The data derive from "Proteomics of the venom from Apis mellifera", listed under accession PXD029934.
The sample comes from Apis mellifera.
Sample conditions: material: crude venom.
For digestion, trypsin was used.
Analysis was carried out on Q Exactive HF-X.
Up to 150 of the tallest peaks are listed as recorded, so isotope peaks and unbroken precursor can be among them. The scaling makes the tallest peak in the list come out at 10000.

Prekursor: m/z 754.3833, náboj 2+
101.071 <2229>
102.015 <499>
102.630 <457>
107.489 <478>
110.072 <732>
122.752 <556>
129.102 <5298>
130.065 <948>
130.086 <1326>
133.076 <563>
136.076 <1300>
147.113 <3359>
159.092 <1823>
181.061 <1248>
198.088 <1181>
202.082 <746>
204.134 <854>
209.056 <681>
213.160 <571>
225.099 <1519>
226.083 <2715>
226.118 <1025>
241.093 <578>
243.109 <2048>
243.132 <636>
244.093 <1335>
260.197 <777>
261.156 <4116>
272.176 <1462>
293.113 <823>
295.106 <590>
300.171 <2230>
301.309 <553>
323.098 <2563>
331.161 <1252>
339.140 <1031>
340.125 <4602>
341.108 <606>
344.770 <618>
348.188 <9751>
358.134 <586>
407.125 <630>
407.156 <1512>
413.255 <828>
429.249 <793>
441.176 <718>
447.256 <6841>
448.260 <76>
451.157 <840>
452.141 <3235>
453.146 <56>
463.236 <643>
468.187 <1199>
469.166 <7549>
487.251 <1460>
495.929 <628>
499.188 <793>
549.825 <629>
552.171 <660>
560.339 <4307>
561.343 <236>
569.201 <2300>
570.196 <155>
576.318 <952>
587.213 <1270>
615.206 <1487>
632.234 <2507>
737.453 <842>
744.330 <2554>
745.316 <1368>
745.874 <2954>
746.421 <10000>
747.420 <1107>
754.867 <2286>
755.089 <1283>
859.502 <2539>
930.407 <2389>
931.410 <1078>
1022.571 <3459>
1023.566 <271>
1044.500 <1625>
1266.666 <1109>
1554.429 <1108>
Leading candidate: QNNEYIWIVSNK
Match probability: 99%
Not ruled out: nothing close
Elemental formula: C68H102N18O21; Theoretical neutral mass: 1506.7467 Da; Precursor error: +3.5 ppm; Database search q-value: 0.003; Protein: Major royal jelly protein 9 (Mrjp9, A0A7M6W880); Measured neutral mass: 1506.752 Da
Peak identities:
- 746.421: y6
- 348.188: y3
- 469.166: b4-NH3
- 447.256: y4
- 129.102: y1-H2O
- 340.125: b3-NH3
- 560.339: y5
- 261.156: y2
- 1022.571: y8
- 147.113: y1
- 745.874: precursor-NH3^2+
- 226.083: b2-NH3
- 744.330: b6-H2O
- 859.502: y7
- 632.234: b5-NH3
- 930.407: b7-H2O
- 300.171: int(IW)
- 101.071: a1
- 243.109: b2
- 159.092: W immonium
- 225.099: b2-H2O
- 407.156: int(NEY)
- 272.176: int(IW-CO)
- 745.316: b6-NH3
- 244.093: int(NE)
- 130.086: y1-NH3
- 136.076: Y immonium
- 331.161: y3-NH3
- 468.187: b4-H2O
- 747.420: y6 M+1
- 931.410: b7-H2O M+1
- 339.140: b3-H2O
- 576.318: int(YIWI)
- 413.255: int(IWI)
- 293.113: int(EY)
- 429.249: y4-H2O
- 202.082: int(SN)
- 463.236: int(YIW)
- 358.134: int(NNE)
- 213.160: int(IV)
- 1023.566: y8 M+1
- 561.343: y5 M+1
- 448.260: y4 M+1